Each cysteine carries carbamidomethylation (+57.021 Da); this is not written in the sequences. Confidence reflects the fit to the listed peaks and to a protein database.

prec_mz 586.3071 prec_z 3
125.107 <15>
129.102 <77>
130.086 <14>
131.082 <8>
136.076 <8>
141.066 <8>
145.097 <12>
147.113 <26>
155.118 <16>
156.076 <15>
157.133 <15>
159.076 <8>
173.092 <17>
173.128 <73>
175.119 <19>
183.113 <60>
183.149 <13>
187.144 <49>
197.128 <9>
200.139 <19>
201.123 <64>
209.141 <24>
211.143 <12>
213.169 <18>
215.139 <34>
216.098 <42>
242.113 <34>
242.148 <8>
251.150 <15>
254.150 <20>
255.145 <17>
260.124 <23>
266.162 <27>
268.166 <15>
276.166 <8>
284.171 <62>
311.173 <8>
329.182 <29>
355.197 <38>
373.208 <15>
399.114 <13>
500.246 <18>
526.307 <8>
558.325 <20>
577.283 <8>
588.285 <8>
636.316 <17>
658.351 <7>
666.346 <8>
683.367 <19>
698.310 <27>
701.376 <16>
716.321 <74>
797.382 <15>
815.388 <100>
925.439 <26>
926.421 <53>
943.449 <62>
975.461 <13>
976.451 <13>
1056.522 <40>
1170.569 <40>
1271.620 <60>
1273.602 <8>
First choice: LSATITNIQVESSEHK
Est. probability: 0.99
PTMs: none
Elemental formula: C74H125N21O28
Monoisotopic mass: 1755.9003 Da
Error: -0.5 ppm
Cleavages seen: 11 of 15
Organism: Dreissena polymorpha
Neutral mass: 1755.899 Da
Order not shown by the fragments: L1-S2, A3-T4, E11-S12, S13-E14
Fragment annotation:
125.107 <15> unassigned
129.102 <77> y1-H2O
130.086 <14> y1-NH3
131.082 <8> internal SA-CO
136.076 <8> unassigned
141.066 <8> internal SA-H2O
145.097 <12> internal AT-CO
147.113 <26> y1
155.118 <16> unassigned
156.076 <15> unassigned
157.133 <15> unassigned
159.076 <8> internal SA
173.092 <17> internal AT
173.128 <73> a2
175.119 <19> unassigned
183.113 <60> b2-H2O
183.149 <13> unassigned
187.144 <49> internal TI-CO
197.128 <9> internal TI-H2O
200.139 <19> unassigned
201.123 <64> b2
209.141 <24> unassigned
211.143 <12> unassigned
213.169 <18> unassigned
215.139 <34> internal TI
216.098 <42> internal TN
242.113 <34> y4-NH3²⁺
242.148 <8> internal IQ
251.150 <15> unassigned
254.150 <20> b3-H2O
255.145 <17> unassigned
260.124 <23> internal SAT
266.162 <27> y2-H2O
268.166 <15> unassigned
276.166 <8> unassigned
284.171 <62> y2
311.173 <8> internal ITN-H2O
329.182 <29> internal ITN
355.197 <38> b4-H2O
373.208 <15> b4
399.114 <13> unassigned
500.246 <18> y4
526.307 <8> unassigned
558.325 <20> unassigned
577.283 <8> y10-NH3²⁺
588.285 <8> unassigned
636.316 <17> y11²⁺
658.351 <7> unassigned
666.346 <8> unassigned
683.367 <19> b7-H2O
698.310 <27> y6-H2O
701.376 <16> b7
716.321 <74> y6
797.382 <15> y7-H2O
815.388 <100> y7
925.439 <26> y8-H2O
926.421 <53> y8-NH3
943.449 <62> y8
975.461 <13> unassigned
976.451 <13> unassigned
1056.522 <40> y9
1170.569 <40> y10
1271.620 <60> y11
1273.602 <8> unassigned

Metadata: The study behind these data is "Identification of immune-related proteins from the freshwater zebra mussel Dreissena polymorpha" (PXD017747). Species sampled: Dreissena polymorpha. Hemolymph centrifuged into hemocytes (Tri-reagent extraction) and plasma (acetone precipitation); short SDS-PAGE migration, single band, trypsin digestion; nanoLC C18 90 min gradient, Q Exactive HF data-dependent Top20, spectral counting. The peptides result from digestion with trypsin. The data come from Q Exactive HF.